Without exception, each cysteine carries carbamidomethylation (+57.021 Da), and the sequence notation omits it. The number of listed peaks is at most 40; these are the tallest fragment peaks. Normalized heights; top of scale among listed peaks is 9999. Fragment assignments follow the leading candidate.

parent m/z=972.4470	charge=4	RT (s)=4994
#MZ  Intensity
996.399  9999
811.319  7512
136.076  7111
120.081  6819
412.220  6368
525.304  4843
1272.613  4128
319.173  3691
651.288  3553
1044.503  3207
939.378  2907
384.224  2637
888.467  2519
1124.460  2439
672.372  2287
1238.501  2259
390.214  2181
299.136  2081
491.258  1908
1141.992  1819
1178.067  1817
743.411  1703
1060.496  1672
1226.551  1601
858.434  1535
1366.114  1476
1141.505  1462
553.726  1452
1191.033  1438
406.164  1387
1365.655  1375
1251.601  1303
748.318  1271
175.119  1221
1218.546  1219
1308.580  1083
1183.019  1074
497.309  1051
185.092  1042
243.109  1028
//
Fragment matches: 175.12 [y1 +R], 319.17 [y3 +GS], 390.21 [y4 +A], 491.26 [y5 +T], 651.29 [y6 +C], 811.32 [y7 +C], 406.16 [y7^2], 939.38 [y8 +Q], 996.40 [y9 +G], 1124.46 [y10 +Q], 1238.50 [y11 +N], 1141.51 [y20^2], 1191.03 [y21^2 +V], 1226.55 [y22^2 +A], 185.09 [b2 +SP], 299.14 [b3 +N], 412.22 [b4 +I], 525.30 [b5 +I], 672.37 [b6 +F], 743.41 [b7 +A], 858.43 [b8 +D], 1044.50 [b10 +AD], 1272.61 [b12 +LD], 1178.07 [b22^2], 1251.60 [b23^2 +F], 553.73 [y10-18^2], 384.22 [a4], 497.31 [a5], 243.11 [internal NQ], 120.08 [imm(F)], 136.08 [imm(Y)]
Hits:
1. SPNIIFADADLDYAVEQAHQGVFFNQGQCCTAGSR - 0.98
Molecular formula: C167H248N48O56S2 | Theoretical neutral mass: 3885.7475 Da | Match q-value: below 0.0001 | Protein's organism: Mus musculus | Precursor neutral mass: 3885.759 Da

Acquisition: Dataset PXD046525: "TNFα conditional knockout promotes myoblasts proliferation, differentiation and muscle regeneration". organism=Mus musculus. Conditions of this sample: material: primary myoblasts; genotype: floxed control (Tnf flox); time: 2 days differentiation; extract: cytoplasmic protein fraction. The digestion used trypsin. Acquisition details: instrument Orbitrap Exploris 480, fragmentation HCD.